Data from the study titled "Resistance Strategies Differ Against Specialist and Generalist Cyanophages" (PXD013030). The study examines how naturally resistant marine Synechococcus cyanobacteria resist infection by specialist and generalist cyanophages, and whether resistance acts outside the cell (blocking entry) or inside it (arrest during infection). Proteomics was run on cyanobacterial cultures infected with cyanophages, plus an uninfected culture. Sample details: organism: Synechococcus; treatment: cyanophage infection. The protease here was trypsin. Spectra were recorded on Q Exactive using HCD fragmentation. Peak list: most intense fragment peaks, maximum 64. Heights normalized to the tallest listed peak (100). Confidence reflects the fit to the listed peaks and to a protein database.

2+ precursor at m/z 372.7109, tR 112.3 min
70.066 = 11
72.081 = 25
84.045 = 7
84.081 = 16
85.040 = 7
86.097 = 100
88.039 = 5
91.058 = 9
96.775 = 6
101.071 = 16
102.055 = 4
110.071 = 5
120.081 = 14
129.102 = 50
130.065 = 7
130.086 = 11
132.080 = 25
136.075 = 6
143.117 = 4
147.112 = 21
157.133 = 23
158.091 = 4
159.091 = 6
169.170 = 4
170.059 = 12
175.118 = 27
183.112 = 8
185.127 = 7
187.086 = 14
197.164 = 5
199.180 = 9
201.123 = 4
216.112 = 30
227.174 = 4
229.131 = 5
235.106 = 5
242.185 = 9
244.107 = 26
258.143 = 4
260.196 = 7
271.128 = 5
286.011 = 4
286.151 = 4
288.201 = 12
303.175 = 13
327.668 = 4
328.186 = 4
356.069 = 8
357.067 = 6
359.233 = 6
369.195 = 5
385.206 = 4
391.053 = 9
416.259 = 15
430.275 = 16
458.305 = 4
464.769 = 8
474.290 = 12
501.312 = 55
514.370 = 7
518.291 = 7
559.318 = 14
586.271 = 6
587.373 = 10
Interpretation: GWAAIAR
Reliability: 95%
Modified residues: none; Molecular formula: C34H53N11O8; Explained intensity: 34%; Backbone bonds with an ion: 3 of 6
Interpreted peaks: 86.097 = immonium L/I, 501.312 = y5, 216.112 = a2, 175.118 = y1, 244.107 = b2, 430.275 = y4, 159.091 = immonium W, 229.131 = y2-NH3, 158.091 = y1-NH3